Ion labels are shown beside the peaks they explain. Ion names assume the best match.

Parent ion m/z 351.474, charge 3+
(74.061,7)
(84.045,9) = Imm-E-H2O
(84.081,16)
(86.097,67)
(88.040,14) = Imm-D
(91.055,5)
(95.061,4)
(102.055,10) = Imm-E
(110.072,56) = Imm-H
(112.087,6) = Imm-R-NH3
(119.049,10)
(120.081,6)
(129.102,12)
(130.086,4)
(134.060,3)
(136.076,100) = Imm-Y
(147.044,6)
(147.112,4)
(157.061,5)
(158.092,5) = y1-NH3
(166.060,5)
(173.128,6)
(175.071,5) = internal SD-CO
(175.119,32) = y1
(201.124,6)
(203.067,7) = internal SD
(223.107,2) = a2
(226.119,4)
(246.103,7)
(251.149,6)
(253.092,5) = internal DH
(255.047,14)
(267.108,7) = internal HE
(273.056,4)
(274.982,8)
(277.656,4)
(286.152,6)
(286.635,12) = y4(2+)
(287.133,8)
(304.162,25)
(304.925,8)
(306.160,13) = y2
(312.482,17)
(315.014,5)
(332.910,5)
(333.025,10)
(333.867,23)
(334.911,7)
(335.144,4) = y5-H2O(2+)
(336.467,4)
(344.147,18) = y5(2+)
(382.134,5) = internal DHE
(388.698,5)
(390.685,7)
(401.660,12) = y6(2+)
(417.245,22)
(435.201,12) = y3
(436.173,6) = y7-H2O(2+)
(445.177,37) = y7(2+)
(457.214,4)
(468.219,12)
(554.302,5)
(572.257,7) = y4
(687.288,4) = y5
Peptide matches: {"YSDDHEMR": "probable"}
Modifications: none
Molecular formula: C42H61N13O17S
Share of listed intensity explained: 50%
Bond coverage: 7 of 7
Taxon: Homo sapiens
Stretches of unproven order: none

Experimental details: The biological source of the sample is Homo sapiens. Sample conditions: material: peripheral blood mononuclear cell nuclear extract; treatment: none (nuclear proteome); extract: nuclear extract, FASP digest; method: label-free, SAX fractionation; fraction: SAX pH 5. Protein digestion was performed with trypsin. Spectra were acquired by HCD fragmentation.